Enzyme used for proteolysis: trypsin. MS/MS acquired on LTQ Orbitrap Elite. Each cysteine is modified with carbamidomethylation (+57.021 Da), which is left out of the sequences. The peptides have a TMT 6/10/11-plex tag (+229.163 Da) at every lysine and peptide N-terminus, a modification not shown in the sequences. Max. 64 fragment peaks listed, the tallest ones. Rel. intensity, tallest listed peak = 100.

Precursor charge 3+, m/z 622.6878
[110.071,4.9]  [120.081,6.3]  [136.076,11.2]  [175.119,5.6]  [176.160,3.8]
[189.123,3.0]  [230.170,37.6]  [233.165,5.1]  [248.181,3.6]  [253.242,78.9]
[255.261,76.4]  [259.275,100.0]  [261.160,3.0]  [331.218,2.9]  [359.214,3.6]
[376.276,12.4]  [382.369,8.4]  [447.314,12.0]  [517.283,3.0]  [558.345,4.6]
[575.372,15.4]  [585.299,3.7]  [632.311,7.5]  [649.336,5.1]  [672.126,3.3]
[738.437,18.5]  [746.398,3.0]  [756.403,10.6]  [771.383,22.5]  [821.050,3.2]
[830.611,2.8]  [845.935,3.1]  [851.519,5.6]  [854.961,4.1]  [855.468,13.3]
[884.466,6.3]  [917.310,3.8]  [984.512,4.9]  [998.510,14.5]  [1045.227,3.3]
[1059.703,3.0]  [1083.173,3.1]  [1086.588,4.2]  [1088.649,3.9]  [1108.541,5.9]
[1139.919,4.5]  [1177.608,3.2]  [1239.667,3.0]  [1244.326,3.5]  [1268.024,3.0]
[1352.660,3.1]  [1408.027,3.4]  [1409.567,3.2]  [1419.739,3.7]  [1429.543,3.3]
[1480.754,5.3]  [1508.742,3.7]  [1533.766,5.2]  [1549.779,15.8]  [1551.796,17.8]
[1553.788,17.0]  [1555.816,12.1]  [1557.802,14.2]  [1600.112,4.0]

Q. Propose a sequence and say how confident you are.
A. EASDRLNIYQAK
Probability correct: 99%

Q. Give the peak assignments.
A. [(136.076, "imm Y"), (230.170, "tag ion"), (331.218, "a1"), (359.214, "b1"), (376.276, "y1"), (447.314, "y2"), (517.283, "b3"), (558.345, "y3-NH3"), (575.372, "y3"), (632.311, "b4"), (738.437, "y4"), (771.383, "b5-NH3"), (851.519, "y5"), (884.466, "b6-NH3"), (998.510, "b7-NH3"), (1419.739, "b10")]